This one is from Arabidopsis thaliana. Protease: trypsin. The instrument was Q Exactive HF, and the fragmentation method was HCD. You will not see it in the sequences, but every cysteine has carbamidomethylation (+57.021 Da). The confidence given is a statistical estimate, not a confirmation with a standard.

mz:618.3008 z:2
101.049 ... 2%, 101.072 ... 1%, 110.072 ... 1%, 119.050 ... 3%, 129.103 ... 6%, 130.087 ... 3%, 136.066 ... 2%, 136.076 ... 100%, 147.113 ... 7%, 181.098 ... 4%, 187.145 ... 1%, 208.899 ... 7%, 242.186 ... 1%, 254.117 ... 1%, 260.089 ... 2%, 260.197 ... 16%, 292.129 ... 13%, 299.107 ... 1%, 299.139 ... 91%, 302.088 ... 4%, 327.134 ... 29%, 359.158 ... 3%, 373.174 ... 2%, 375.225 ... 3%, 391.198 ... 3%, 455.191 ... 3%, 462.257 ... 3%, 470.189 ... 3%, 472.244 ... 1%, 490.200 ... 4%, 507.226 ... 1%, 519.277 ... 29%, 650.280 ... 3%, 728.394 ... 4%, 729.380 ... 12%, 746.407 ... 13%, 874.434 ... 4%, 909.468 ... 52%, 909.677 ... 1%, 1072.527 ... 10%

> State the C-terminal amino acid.
Lysine, written K.

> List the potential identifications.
{"YYYQVGSDLK": 0.99}

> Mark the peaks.
Q immonium (101.072); y1-18 (129.103); y1-17 (130.087); Y immonium (136.076); y1 (147.113); y2-18 (242.186); int(GSD) (260.089); y2 (260.197); int(YQ) (292.129); a2 (299.139); b2 (327.134); int(VGSD) (359.158); int(GSDL) (373.174); y3 (375.225); int(YQV) (391.198); int(YYQ) (455.191); y4 (462.257); b3 (490.200); y5 (519.277); y7-18 (728.394); y7-17 (729.380); y7 (746.407); y8 (909.468); y9 (1072.527)

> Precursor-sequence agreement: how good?
The calculated m/z comes out at 618.3008, for an error of 0.0 ppm.

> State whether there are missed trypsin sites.
No.